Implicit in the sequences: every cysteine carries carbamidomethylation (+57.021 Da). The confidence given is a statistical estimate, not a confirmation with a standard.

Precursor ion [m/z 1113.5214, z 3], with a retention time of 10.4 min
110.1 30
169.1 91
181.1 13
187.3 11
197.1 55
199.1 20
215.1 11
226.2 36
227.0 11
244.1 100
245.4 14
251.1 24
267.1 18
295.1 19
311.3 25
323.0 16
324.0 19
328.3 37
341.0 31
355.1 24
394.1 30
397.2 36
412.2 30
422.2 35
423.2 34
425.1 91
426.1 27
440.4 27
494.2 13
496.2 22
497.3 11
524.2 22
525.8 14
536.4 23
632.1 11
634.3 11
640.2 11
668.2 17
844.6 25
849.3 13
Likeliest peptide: ENPVLDVVSNPEQTAGEERGDGNSGFNEHLK
Certainty: very likely
Molecular formula: C139H216N42O54; Calculated monoisotopic mass: 3337.5447 Da; Precursor mass error: -0.7 ppm; Matched intensity: 34%; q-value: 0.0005; Neutral mass: 3337.542 Da; Order not fixed by the main ion series: E1-N2, L5-D6, V7-S24, G25-F26, N27-E28, H29-K31
Assignments: 110.1 is imm H | 199.1 is y3^2 | 244.1 is b2 | 323.0 is b3-H2O | 324.0 is b3-NH3 | 341.0 is b3 | 397.2 is y3 | 422.2 is b4-H2O | 440.4 is b4 | 640.2 is y5 | 668.2 is b6 | 844.6 is y7 | 849.3 is b8-NH3

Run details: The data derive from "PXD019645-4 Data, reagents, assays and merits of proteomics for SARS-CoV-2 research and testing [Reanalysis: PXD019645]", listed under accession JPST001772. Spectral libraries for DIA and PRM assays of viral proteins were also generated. Digestion was done with trypsin. Spectra from Orbitrap Fusion Lumos. Expect fragment mass errors of up to 0.5 m/z.